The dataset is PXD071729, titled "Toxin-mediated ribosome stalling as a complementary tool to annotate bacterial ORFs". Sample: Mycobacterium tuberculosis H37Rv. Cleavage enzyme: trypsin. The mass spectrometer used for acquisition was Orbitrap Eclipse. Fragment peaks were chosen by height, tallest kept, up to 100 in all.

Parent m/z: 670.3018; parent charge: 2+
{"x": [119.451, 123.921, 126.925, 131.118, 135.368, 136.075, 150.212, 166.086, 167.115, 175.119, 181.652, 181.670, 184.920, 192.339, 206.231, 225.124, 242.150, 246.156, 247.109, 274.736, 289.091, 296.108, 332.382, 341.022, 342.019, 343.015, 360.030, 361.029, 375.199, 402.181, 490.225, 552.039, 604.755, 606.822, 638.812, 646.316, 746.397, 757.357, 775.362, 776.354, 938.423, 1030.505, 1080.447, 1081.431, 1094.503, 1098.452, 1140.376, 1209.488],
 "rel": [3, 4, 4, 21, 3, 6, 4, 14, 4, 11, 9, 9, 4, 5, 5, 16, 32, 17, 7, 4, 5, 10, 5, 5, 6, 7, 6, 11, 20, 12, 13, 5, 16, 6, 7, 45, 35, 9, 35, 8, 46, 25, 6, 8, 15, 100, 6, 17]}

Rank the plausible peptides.
LQC[Carbamidomethyl]YEGVDEAR [confident]

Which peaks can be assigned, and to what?
136.075: imm. Y | 175.119: y1 | 225.124: b2-NH3 | 242.150: b2 | 246.156: y2 | 375.199: y3 | 402.181: b3 | 490.225: y4 | 604.755: y10-H2O++ | 646.316: y6 | 775.362: y7 | 938.423: y8 | 1080.447: y9-H2O | 1081.431: y9-NH3 | 1098.452: y9 | 1209.488: y10-NH3